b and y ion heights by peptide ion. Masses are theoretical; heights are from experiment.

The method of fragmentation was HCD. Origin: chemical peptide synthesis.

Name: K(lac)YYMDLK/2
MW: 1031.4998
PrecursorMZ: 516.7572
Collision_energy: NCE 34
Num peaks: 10
147.113 72 y1
260.197 100 y2
364.187 36 b2
375.224 28 y3
506.264 25 y4
527.250 31 b3
658.291 6 b4
669.328 77 y5
773.317 6 b5
832.391 50 y6

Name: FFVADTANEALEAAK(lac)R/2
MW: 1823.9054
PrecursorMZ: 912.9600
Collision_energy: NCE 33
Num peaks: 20
175.119 54 y1
295.144 100 b2
375.235 13 y2
394.213 21 b3
446.272 24 y3
465.250 4 b4
517.309 30 y4
623.325 23 y11^2+
646.352 21 y5
681.324 3 b6
759.436 26 y6
830.473 45 y7
959.516 24 y8
1073.559 47 y9
1144.596 43 y10
1245.643 48 y11
1308.611 18 b12
1360.670 62 y12
1431.707 56 y13
1530.776 19 y14

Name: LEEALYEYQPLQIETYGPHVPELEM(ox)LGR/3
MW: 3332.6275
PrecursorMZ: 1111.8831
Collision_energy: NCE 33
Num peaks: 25
175.119 35 y1
232.140 9 y2
243.134 88 b2
345.224 7 y3
372.177 48 b3
443.214 53 b4
492.260 8 y4
556.298 13 b5
719.361 10 b6
734.387 12 y6
848.404 9 b7
872.422 6 y15^2+
928.964 5 y16^2+
960.482 100 y8
992.993 6 y17^2+
1059.550 18 y9
1098.062 41 y19^2+
1293.662 20 y11
1350.683 32 y12
1389.676 5 y23^2+
1513.747 7 y13
1610.779 9 y27^2+
1614.794 9 y14
1743.837 9 y15
1856.921 8 y16

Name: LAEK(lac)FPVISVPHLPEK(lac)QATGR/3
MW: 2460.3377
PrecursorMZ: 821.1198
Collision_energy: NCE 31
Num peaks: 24
175.119 66 y1
185.128 32 b2
232.140 9 y2
314.171 17 b3
333.188 8 y3
479.751 8 y8^2+
514.287 48 b4
532.284 2 y5
653.349 74 y11^2+
661.356 15 b5
732.400 12 y6
746.399 19 y13^2+
752.432 3 b13^2+
802.941 26 y14^2+
861.442 13 y7
901.002 51 y16^2+
958.495 100 y8
965.538 11 b16^2+
974.536 15 y17^2+
1071.579 19 y9
1208.638 15 y10
1305.691 85 y11
1404.759 2 y12
1800.997 3 y16

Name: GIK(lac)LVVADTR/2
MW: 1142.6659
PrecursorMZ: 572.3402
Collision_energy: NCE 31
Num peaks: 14
171.113 22 b2
175.119 100 y1
276.167 85 y2
371.229 72 b3
391.194 8 y3
462.231 19 y4
484.313 11 b4
487.287 1 y8^2+
543.830 5 y9^2+
561.299 49 y5
583.381 2 b5
660.367 82 y6
773.452 69 y7
973.568 30 y8

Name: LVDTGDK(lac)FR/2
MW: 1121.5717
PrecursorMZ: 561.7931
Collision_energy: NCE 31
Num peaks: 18
175.119 10 y1
213.160 27 b2
322.187 3 y2
328.187 7 b3
347.680 1 y5^2+
398.203 3 y6^2+
429.234 1 b4
455.717 1 y7^2+
486.256 1 b5
505.251 1 y8^2+
522.303 13 y3
601.283 1 b6
637.330 6 y4
694.352 24 y5
795.400 33 y6
910.427 100 y7
948.467 1 b8
1009.495 12 y8

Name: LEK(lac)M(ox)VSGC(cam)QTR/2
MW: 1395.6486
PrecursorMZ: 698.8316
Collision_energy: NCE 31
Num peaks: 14
175.119 44 y1
243.134 31 b2
276.167 27 y2
345.181 2 b5^2+
404.225 25 y3
443.250 100 b3
564.256 1 y4
590.285 39 b4
621.277 26 y5
689.354 8 b5
776.386 8 b6
833.407 9 b7
993.438 5 b8
1222.544 3 b10

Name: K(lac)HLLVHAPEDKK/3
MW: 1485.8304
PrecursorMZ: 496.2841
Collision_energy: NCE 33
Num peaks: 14
147.113 68 y1
275.208 42 y2
338.182 83 b2
344.187 16 y6^2+
400.742 100 b6^2+
451.266 21 b3
564.350 29 b4
575.335 22 y10^2+
606.822 29 b10^2+
616.330 81 y5
643.864 18 y11^2+
663.419 65 b5
687.367 25 y6
871.515 34 b7